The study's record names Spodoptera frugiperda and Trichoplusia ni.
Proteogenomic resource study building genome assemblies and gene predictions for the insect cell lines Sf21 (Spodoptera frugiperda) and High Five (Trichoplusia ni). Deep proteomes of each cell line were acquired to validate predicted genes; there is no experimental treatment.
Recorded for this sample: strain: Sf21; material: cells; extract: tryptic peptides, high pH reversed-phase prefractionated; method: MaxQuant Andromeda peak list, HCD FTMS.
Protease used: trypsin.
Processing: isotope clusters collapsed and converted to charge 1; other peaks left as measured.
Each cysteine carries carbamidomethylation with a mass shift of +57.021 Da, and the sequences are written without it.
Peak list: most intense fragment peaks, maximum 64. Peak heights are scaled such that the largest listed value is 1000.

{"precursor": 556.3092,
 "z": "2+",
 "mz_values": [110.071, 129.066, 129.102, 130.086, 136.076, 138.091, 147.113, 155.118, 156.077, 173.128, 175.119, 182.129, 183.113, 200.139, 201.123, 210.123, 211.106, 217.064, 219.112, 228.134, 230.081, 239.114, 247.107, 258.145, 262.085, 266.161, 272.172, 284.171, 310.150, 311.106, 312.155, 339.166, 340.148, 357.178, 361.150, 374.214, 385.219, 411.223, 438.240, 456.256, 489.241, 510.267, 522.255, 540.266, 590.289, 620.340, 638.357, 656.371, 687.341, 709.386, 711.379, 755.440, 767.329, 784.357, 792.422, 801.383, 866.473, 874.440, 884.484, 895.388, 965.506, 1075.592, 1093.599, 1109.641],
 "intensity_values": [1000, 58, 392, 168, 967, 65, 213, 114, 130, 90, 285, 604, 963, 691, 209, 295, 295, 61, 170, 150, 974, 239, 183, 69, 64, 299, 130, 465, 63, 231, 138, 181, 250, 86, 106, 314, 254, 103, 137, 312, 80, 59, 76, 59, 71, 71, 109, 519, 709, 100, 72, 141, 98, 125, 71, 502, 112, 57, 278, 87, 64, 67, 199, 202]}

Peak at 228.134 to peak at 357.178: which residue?
With a residue mass of 129.043, glutamate (E) matches the gap of 129.044.

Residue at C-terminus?
Lysine, symbol K.

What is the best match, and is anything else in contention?
QVEVTVATHK
Est. probability: 0.99

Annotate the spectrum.
110.071: imm(H)
129.102: y_1-H2O
130.086: y_1-NH3
147.113: y_1
200.139: a_2
210.123: b_2-H2O
211.106: b_2-NH3
228.134: b_2
266.161: y_2-H2O
284.171: y_2
310.150: int. ATH
339.166: b_3-H2O
340.148: b_3-NH3
357.178: b_3
385.219: y_3
456.256: y_4
540.266: b_5-NH3
709.386: b_7-H2O
755.440: y_7
866.473: y_8-H2O
884.484: y_8
965.506: b_9

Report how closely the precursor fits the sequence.
The expected m/z is 556.3089, making the error +0.5 ppm.

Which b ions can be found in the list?
b2, b3 and b9.

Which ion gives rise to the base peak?
m/z 110.071: imm(H), the immonium ion of histidine.